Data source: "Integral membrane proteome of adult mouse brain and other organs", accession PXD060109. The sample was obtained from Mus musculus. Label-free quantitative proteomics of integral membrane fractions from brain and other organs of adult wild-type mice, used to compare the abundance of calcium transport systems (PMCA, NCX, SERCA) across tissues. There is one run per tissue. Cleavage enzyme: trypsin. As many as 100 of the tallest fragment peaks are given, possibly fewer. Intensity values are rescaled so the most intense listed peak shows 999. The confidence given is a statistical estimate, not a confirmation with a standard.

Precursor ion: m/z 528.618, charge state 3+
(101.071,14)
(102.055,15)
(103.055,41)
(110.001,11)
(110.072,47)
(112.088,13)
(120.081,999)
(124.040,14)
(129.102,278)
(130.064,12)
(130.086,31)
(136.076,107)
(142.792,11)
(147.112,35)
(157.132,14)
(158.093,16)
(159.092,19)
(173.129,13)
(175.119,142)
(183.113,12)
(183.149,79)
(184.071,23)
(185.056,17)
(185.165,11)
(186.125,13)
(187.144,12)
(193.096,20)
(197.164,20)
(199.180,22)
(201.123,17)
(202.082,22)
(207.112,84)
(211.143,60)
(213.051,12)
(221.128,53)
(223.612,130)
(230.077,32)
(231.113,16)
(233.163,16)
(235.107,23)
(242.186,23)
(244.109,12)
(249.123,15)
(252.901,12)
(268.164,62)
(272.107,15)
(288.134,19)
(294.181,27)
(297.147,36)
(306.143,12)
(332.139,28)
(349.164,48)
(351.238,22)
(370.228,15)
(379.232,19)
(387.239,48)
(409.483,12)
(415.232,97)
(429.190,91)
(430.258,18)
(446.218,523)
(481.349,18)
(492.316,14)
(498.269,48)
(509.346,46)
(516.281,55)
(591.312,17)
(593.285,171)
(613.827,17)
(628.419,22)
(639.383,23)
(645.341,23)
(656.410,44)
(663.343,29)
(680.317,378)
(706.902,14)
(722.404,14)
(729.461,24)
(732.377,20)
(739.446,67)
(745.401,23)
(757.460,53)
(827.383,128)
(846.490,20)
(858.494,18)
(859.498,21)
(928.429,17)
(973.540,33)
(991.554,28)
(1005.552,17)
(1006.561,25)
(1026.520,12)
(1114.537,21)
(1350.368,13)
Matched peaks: 112.088 imm. R-NH3; 120.081 imm. F; 158.093 y1-NH3; 175.119 y1; 183.149 int. LP-CO; 207.112 int. FS-CO; 211.143 int. LP; 221.128 int. FT-CO; 223.612 y3++; 231.113 int. FT-H2O; 235.107 int. FS; 242.186 b2; 244.109 int. PC[Propionamide]-CO; 249.123 int. FT; 268.164 int. PLG; 272.107 int. PC[Propionamide]; 288.134 int. GFT-H2O; 297.147 y4++; 306.143 int. GFT; 332.139 y2-NH3; 349.164 y2; 370.228 b7-H2O++; 379.232 b7++; 415.232 int. PLGF; 429.190 y3-NH3; 446.218 y3; 481.349 a5; 492.316 b5-NH3; 509.346 b5; 516.281 int. PLGFT; 593.285 y4; 628.419 a6; 639.383 b6-NH3; 656.410 b6; 680.317 y5; 729.461 a7; 739.446 b7-H2O; 757.460 b7; 827.383 y6; 928.429 y7; 973.540 b9-H2O; 991.554 b9
Leading candidate: KLPLGFTFSFPC[Propionamide]R
Assignment confidence: good, 90%
Molecular formula: C76H114N18O17S
Explained intensity: 73%
Backbone bonds with an ion: 9 of 12
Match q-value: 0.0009
Protein's organism: Mus musculus
Precursor neutral mass: 1582.832 Da
Order not fixed by the main ion series: K1-L2, P3-G5